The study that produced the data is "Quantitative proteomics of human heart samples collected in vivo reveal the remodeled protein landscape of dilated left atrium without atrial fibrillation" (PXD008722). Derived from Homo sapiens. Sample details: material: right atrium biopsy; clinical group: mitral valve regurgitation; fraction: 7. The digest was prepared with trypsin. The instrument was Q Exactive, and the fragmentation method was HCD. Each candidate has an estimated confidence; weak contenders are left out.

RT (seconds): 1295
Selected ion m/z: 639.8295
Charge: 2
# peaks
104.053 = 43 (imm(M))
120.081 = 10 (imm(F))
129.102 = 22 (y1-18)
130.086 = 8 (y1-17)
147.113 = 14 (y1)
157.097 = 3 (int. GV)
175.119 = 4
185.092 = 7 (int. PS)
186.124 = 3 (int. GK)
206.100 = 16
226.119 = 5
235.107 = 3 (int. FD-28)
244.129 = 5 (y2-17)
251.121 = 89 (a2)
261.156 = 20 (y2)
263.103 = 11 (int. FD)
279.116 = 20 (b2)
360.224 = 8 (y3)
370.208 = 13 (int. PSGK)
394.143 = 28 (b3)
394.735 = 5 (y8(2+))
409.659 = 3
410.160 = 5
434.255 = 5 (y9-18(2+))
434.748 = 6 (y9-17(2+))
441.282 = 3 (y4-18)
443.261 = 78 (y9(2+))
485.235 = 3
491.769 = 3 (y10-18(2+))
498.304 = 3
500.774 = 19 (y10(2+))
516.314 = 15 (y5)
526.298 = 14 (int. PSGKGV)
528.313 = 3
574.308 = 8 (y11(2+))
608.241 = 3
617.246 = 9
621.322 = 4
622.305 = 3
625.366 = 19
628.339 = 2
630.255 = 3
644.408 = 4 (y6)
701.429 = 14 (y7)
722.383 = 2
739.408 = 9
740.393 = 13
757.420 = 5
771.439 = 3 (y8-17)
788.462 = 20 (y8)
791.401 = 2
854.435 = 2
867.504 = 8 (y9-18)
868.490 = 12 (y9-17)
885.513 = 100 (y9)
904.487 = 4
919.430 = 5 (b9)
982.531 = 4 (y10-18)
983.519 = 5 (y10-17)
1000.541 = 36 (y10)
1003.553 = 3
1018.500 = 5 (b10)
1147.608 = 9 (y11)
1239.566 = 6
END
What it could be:
* MFDPSGKGVVNK [0.99]
Mods: none; Chemical formula: C56H91N15O17S; Calculated monoisotopic mass: 1277.6438 Da; Precursor error: +0.5 ppm; Cleavages seen: 10 of 11; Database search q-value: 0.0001; Stretches of unproven order: G8-V9